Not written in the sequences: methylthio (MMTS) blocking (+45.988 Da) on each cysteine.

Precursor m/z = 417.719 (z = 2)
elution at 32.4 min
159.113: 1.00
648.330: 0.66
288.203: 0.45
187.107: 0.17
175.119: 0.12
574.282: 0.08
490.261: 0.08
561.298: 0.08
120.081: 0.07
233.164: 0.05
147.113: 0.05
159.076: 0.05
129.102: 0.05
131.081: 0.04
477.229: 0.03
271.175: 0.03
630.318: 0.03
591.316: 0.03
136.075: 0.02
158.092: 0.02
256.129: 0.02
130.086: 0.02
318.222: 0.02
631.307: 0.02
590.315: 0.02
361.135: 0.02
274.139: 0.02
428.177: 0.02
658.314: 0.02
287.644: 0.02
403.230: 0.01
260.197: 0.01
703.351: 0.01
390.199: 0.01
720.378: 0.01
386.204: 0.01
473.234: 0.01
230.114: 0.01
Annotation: 175.119: y1 +R, 288.203: y2 +L, 403.230: y3 +D, 490.261: y4 +S, 561.298: y5 +A, 648.330: y6 +S, 187.107: b2 +SV, 274.139: b3 +S, 158.092: y1-NH3, 271.175: y2-NH3, 386.204: y3-NH3, 473.234: y4-NH3, 630.318: y6-H2O, 631.307: y6-NH3, 256.129: b3-H2O, 159.113: a2, 131.081: internal SA-CO, 159.076: internal SA, 361.135: internal SASD
Plausible peptides:
- SVSASDLR (very strong, 99%)
Theoretical neutral mass: 833.4243 Da | Share of listed intensity explained: 83% | Backbone bonds with an ion: 6 of 7 | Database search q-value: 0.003 | Source protein: dynamin GTPase (AXG93_1838s1110, A0A176WGT2) | Residues: 99-106 | Species: Marchantia polymorpha | Peptide ends: one end was not made by the enzyme

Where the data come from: The sample was prepared from Marchantia polymorpha. Digested with trypsin. The mass spectrometer used was Orbitrap Exploris 480, with HCD as the fragmentation method.